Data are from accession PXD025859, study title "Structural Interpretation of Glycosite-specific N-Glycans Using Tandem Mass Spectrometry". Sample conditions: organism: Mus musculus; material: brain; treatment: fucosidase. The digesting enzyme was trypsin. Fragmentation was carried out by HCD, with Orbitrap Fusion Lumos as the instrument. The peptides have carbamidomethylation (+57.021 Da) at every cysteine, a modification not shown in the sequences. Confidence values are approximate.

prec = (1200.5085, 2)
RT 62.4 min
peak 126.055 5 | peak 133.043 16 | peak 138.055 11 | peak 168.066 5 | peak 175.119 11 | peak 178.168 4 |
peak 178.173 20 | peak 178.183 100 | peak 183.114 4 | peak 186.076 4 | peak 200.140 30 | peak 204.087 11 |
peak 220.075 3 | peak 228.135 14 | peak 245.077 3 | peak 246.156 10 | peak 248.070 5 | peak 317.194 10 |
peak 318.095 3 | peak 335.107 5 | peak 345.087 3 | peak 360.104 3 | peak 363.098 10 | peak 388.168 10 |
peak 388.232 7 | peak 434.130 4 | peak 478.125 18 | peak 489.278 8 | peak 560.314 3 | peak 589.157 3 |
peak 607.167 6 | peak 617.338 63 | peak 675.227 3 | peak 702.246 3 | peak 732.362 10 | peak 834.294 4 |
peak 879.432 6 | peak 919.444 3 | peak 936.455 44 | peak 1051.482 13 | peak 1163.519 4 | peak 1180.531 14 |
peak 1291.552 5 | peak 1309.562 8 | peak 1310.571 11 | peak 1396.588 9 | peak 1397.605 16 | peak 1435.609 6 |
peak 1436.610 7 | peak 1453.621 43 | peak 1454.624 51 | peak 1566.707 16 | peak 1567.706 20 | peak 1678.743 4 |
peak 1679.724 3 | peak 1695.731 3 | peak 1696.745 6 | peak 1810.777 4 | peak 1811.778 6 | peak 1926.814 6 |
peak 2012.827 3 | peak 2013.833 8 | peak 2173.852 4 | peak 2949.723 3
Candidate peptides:
* NICSDDELGSEEDGFDGATAAAR (near certain)
Chemical formula: C95H146N28O43S
Calculated mass: 2398.9819 Da
Mass error: +8.5 ppm
Bond coverage: 20 of 22
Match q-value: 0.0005
Precursor neutral mass: 2399.002 Da
Fragment annotation:
175.12 y1
246.16 y2
317.19 y3
388.23 y4
489.28 y5
560.31 y6
617.34 y7
732.36 y8
879.43 y9
936.46 y10
1051.48 y11
1180.53 y12
1309.56 y13
1396.59 y14
1453.62 y15
1566.71 y16
1695.73 y17
1810.78 y18
2012.83 y20
228.14 b2
388.17 b3
834.29 b7
1291.55 y13-H2O
1435.61 y15-H2O
200.14 a2
220.08 CS-CO internal
245.08 DE internal
248.07 CS internal
318.10 SDD internal
345.09 CSD-H2O internal
360.10 DDE internal
363.10 CSD internal
478.13 CSDD internal
133.04 imm. C(cam)
1310.57 y13 M+1
1436.61 y15-H2O M+1
1454.62 y15 M+1
1567.71 y16 M+1
1696.75 y17 M+1
1811.78 y18 M+1